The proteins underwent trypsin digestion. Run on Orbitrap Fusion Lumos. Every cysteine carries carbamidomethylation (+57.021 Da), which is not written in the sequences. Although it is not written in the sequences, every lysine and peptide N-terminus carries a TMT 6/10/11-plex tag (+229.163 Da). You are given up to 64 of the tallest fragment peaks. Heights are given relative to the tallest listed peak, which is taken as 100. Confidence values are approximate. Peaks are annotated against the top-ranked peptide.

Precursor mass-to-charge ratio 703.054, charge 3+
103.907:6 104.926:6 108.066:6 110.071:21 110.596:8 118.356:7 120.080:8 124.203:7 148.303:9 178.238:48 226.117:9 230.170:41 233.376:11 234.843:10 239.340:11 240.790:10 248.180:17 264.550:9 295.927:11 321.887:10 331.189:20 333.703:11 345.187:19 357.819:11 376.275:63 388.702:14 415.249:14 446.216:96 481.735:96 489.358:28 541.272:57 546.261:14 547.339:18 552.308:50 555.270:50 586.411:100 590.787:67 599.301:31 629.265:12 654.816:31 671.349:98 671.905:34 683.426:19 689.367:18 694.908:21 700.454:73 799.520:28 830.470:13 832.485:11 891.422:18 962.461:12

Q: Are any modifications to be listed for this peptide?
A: None to report.

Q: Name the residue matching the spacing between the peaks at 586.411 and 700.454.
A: Observed 114.043, residue mass 114.043, matched to asparagine (N).

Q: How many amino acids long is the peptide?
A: Length: 15 residues.

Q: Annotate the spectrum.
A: {"y1": 376.28, "y2": 489.36, "y3": 586.41, "y4": 700.45, "y5": 799.52, "b2": 415.25, "b3": 552.31, "b4": 689.37, "b4 2+": 345.19, "b5 2+": 388.70, "b6": 891.42, "b6 2+": 446.22, "b7": 962.46, "b7 2+": 481.74, "b8 2+": 555.27, "b9 2+": 590.79, "b10 2+": 654.82, "y4-NH3": 683.43, "b4-H2O": 671.35, "b8-H2O 2+": 546.26, "H immonium": 110.07, "F immonium": 120.08, "cleaved tag": 230.17}

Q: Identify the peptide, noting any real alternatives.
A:
1) GQHHSDAFAQVNPLK (99%)

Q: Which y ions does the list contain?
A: y1, y2, y3, y4 and y5.

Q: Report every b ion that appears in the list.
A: b2, b3, b4, b5, b6, b7, b8, b9 and b10.

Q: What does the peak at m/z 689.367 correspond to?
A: mz=689.367; ion=b4; description=the first 4 residues (GQHH), charge 1+

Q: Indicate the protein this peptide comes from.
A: glutathione transferase (A0ABI7ZEY2), residues 75 to 89.